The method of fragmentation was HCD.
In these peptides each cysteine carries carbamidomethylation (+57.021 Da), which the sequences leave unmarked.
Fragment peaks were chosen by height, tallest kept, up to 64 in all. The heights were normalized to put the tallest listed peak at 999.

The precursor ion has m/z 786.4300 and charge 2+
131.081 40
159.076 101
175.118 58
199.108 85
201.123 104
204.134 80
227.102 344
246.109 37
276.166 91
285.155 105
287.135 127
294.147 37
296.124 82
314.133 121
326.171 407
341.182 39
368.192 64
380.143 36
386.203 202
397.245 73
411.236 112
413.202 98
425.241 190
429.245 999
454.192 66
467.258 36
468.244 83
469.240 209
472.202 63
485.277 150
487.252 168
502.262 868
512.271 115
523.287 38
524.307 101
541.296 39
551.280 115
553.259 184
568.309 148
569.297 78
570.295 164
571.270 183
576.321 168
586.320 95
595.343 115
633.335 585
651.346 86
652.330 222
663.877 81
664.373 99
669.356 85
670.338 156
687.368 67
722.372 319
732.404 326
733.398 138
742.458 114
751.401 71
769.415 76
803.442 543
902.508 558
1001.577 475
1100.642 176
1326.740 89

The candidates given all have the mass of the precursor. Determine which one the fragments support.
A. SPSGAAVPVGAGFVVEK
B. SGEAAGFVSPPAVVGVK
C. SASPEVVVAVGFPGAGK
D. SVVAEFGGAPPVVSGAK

Answer: C
Count of matched b and y ions: 1 for A, 0 for B, 17 for C and 1 for D.

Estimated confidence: 0.99
Peak identities:
mz,ion
131.081,a2+
159.076,b2+
199.108,int(PE-CO)
204.134,y2+
227.102,int(PE)
246.109,b3+
296.124,int(SPE-H2O)
314.133,int(SPE)
326.171,int(PEV)
413.202,int(SPEV)
425.241,int(PEVV)
429.245,y5+
454.192,b5-H2O+
472.202,b5+
524.307,int(PEVVV)
553.259,b6-H2O+
571.270,b6+
576.321,y6+
595.343,int(PEVVVA)
633.335,y7+
652.330,b7-H2O+
663.877,y14++
664.373,y14++ isotope
670.338,b7+
732.404,y8+
751.401,b8-H2O+
769.415,b8+
803.442,y9+
902.508,y10+
1001.577,y11+
1100.642,y12+
1326.740,y14+